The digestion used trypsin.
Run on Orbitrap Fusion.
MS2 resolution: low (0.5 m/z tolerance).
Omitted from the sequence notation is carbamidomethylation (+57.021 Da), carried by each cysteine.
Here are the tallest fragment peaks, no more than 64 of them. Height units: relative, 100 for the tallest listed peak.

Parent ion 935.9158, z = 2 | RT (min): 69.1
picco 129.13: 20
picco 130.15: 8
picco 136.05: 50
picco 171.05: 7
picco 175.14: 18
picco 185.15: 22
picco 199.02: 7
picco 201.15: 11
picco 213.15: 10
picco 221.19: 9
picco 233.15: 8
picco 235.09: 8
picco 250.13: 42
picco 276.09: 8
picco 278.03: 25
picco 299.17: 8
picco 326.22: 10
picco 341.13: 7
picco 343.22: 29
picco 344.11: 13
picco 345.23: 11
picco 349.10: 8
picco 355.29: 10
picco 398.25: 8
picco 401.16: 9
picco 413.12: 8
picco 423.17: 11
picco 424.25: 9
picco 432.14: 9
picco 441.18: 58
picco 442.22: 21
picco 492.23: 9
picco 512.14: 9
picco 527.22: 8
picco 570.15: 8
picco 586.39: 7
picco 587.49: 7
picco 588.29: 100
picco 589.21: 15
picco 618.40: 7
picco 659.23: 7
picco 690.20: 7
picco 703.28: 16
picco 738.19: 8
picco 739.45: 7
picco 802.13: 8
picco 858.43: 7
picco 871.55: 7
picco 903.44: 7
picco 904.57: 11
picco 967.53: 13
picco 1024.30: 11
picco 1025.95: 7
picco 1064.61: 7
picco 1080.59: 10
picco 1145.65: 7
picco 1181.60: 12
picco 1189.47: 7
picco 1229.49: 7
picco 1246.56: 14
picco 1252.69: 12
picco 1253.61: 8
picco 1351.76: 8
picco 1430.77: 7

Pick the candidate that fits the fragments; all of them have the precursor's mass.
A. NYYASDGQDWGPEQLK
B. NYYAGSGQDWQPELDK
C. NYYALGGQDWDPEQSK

Which one? C, NYYALGGQDWDPEQSK.

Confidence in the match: 0.99
Peak annotations: {"y5": 588.29, "b3": 441.18, "imm(Y)": 136.05, "a2": 250.13, "b2": 278.03, "b3 isotope": 442.22, "y1-H2O": 129.13, "y6": 703.28, "y5 isotope": 589.21, "y11": 1246.56, "b3-H2O": 423.17, "b4": 512.14, "a3": 413.12, "y13": 1430.77, "y10-H2O 2+": 586.39, "y10": 1189.47, "b7": 739.45, "y11-NH3": 1229.49}